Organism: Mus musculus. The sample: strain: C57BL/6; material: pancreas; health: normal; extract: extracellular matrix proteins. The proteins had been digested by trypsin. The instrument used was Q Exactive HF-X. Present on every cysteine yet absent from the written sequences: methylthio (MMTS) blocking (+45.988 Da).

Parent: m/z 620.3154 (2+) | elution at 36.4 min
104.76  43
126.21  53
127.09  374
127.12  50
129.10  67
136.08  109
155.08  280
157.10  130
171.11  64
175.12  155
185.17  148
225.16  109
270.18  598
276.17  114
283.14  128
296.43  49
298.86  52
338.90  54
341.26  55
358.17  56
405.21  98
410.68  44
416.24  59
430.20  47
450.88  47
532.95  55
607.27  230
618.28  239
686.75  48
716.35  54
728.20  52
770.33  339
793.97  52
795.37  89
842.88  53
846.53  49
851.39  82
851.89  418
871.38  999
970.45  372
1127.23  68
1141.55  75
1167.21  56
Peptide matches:
* VGLVTYSN[+0.9840]ETR | 0.98
Modified residues: deamidation on N8; Elemental formula: C53H86N14O20; Calculated monoisotopic mass: 1238.6143 Da; Precursor error: +1.6 ppm; Explained intensity: 52%; Bond coverage: 8 of 10; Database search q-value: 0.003; From protein: Collagen alpha-6(VI) chain (Col6a6, Q8C6K9); Residues: 267-277; Protein's organism: Mus musculus; Order taken from the database: V1-G2, S7-N8
Interpreted peaks: 175.12 (y1+) | 276.17 (y2+) | 405.21 (y3+) | 607.27 (y5+) | 770.33 (y6+) | 871.38 (y7+) | 970.45 (y8+) | 157.10 (b2+) | 270.18 (b3+) | 129.10 (a2+) | 171.11 (int(GL)) | 136.08 (imm Y)